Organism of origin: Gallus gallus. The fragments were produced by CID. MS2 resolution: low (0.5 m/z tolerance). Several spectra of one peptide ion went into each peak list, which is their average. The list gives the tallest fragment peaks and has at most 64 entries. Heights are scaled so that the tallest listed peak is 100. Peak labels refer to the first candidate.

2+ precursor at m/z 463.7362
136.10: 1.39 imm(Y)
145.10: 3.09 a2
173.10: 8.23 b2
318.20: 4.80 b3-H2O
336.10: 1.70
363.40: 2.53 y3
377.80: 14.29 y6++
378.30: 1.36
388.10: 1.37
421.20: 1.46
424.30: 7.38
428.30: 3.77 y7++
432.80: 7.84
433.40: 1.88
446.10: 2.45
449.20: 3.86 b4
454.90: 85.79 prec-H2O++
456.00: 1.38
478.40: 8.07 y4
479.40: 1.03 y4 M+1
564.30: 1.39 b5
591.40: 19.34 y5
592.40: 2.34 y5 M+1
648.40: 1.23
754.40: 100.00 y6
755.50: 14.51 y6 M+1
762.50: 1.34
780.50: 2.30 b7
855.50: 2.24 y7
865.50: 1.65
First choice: ATYLDCIK
Match probability: 99%
Mods: none; Chemical formula: C41H67N9O13S; Calculated mass: 925.4579 Da; Protein match: Ovotransferrin (P02789); Protein's organism: Gallus gallus; Order taken from the database: C6-I7